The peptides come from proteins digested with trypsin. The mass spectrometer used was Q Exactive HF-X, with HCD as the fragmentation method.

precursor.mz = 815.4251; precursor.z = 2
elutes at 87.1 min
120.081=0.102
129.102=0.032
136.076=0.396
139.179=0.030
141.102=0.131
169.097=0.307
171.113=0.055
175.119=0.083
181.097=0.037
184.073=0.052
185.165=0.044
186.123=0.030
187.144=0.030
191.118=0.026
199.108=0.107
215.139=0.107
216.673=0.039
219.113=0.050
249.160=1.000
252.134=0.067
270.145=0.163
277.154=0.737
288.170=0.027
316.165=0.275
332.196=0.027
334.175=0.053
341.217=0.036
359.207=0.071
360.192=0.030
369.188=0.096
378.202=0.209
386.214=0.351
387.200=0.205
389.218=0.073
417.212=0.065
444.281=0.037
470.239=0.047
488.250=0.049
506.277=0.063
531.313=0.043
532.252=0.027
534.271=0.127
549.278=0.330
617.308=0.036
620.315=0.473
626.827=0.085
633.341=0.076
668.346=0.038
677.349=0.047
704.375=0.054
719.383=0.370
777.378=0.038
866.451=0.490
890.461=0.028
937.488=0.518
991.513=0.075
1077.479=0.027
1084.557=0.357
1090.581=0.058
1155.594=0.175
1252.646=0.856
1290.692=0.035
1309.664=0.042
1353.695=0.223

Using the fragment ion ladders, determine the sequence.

Precursor (2+) at m/z 815.4251: neutral mass 1628.836 Da.

Starting from water plus a proton (19.018), the y series reads from the C-terminus:
y1 175.119: +156.101 = R
y3 386.214: +211.095 = a gap consistent with N + P
y4 549.278: +163.064 = Y
y5 620.315: +71.037 = A
y6 719.383: +99.068 = V
y7 866.451: +147.068 = F
y8 937.488: +71.037 = A
y9 1084.557: +147.069 = F
y10 1155.594: +71.037 = A
y11 1252.646: +97.052 = P
y12 1353.695: +101.049 = T
Delta (MH+ - last y): 276.15 = a gap consistent with L/I + Y

Starting from a proton (1.007), the b series reads from the N-terminus:
b2 277.154: +276.147 = a gap consistent with L/I + Y
b3 378.202: +101.048 = T

So far the sequence reads <276.147>TPAFAFVAY<211.095>R, with masses in place of the unread parts.

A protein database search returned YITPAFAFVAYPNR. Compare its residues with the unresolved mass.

Gap 276.147 -> YI (276.147)
Gap 211.095 -> PN (211.096)
Total: 1628.835 Da calculated, 1628.836 Da from the precursor.

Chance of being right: 0.99
Peak annotations:
  120.081 immonium F
  136.076 immonium Y
  141.102 int. PA-CO
  169.097 int. PA
  171.113 int. VA
  175.119 y1
  181.097 int. TP-H2O
  187.144 int. IT-CO
  191.118 int. AF-CO
  199.108 int. TP
  215.139 int. IT
  219.113 int. AF
  249.160 a2
  252.134 int. TPA-H2O
  270.145 int. TPA
  277.154 b2
  316.165 int. PAF
  334.175 int. VAY
  360.192 b3-H2O
  369.188 y3-NH3
  378.202 b3
  386.214 y3
  387.200 int. PAFA
  389.218 int. AFVA
  417.212 int. TPAF
  532.252 y4-NH3
  534.271 y9-NH3++
  549.278 y4
  620.315 y5
  626.827 y11++
  633.341 int. PAFAFV
  668.346 y12-H2O++
  677.349 y12++
  719.383 y6
  866.451 y7
  937.488 y8
  1084.557 y9
  1155.594 y10
  1252.646 y11
  1353.695 y12